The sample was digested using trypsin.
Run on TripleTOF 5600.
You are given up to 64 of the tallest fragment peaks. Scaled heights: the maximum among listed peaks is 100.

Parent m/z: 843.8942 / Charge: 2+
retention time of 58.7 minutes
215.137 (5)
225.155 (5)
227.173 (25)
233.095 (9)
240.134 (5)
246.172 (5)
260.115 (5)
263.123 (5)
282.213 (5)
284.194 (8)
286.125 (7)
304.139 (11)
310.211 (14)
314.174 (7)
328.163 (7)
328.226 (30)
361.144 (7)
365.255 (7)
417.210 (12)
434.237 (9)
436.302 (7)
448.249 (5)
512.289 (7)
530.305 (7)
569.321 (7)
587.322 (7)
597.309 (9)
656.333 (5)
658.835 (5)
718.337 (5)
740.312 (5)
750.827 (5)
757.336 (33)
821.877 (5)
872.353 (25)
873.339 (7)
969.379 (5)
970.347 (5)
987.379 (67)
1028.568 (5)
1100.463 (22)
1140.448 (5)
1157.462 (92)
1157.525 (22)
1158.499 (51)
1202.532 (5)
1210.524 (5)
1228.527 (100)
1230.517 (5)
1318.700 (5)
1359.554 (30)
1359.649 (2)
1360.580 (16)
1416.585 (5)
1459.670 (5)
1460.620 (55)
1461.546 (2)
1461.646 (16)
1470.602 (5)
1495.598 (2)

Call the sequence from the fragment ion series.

With a charge of 2+, the precursor at m/z 843.8942 amounts to 1685.774 Da as a neutral molecule.

Stepping through the y ions from the C-terminus, beginning from water plus a proton (19.018):
y? 434.237: +415.219 = an unassigned stretch
y? 597.309: +163.072 = Y
y? 757.336: +160.027 = C(+57.02)
y? 872.353: +115.017 = D
y? 987.379: +115.026 = D
y? 1100.463: +113.084 = L/I
y? 1228.527: +128.064 = a gap, perhaps Q, or A + G
y? 1359.554: +131.027 = M
y? 1460.620: +101.066 = T
MH+ minus the last y ion: 226.16 = tentatively L/I + L/I

b ions read from the N-terminal end; the starting point is a proton (1.007):
b2 227.173: +226.166 = tentatively L/I + L/I
b3 328.226: +101.053 = T
b5 530.305: +202.079 = a gap, perhaps A + M, or T + T
b6 587.322: +57.017 = G

Between the cleavages of b 530.305 and y 1228.527, by the precursor mass: 71.04 = A

Result: [226.166 Da]TMAGLDDC(cam)Y[415.219 Da], incomplete where a mass is shown. I and L are not distinguished.

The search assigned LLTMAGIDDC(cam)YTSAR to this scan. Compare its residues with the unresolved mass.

226.166 Da is LL, whose residues add up to 226.168.
415.219 Da is TSAR, whose residues add up to 415.218.
Whole peptide: calculated 1685.775 Da, measured 1685.774.

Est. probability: 99%
Annotated peaks: b2 (227.173), internal TM (233.095), b3-H2O (310.211), b3 (328.226), y4-NH3 (417.210), y4 (434.237), b5-H2O (512.289), b5 (530.305), b6-H2O (569.321), b6 (587.322), y5 (597.309), y6-NH3 (740.312), y6 (757.336), y7 (872.353), y8-H2O (969.379), y8-NH3 (970.347), y8 (987.379), y9 (1100.463), y10-NH3 (1140.448), y11-H2O (1210.524), y11 (1228.527), y12 (1359.554), y13 (1460.620)